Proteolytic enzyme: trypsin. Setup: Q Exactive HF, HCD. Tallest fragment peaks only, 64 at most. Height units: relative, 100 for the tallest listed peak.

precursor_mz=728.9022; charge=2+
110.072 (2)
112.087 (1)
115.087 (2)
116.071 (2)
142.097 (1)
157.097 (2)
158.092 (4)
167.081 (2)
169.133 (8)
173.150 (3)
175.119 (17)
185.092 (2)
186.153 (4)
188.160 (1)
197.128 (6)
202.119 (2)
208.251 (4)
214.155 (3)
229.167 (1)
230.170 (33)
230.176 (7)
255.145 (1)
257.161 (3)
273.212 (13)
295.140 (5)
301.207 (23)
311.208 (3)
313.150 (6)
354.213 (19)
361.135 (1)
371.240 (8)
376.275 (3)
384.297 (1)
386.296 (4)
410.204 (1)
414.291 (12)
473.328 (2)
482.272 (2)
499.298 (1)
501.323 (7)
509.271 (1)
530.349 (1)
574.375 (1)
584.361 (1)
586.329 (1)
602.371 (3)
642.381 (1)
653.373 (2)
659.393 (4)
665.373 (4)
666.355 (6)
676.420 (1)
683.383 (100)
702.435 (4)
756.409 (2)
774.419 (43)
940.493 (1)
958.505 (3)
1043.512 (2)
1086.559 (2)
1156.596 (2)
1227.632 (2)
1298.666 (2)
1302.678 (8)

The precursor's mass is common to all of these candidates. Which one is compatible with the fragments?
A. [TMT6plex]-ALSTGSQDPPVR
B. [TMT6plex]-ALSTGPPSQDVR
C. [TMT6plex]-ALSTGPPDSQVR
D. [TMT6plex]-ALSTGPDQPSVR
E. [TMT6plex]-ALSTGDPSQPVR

Candidate E. The number of matched b and y ions is 10 for A, 8 for B, 8 for C, 9 for D and 15 for E.

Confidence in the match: 99%
Matched peaks:
683.383 y6
774.419 b6
230.170 intact tag
301.207 b1
354.213 y3-17
175.119 y1
273.212 a1
414.291 b2
371.240 y3
169.133 int. PV-28
501.323 b3
197.128 int. PV
313.150 int. PSQ
666.355 y6-17
295.140 int. PSQ-18
665.373 y6-18
659.393 b5
386.296 a2
158.092 y1-17
257.161 y2-17
602.371 b4
958.505 b8
1156.596 y11
482.272 y4-17
167.081 int. PS-18
473.328 a3
1043.512 y10
185.092 int. PS
756.409 b6-18
1086.559 b9
157.097 int. PS-28
584.361 b4-18
410.204 int. PSQP
574.375 a4
940.493 b8-18
499.298 y4
586.329 y5
509.271 int. PSQPV
112.087 Imm-R-17
361.135 int. STGD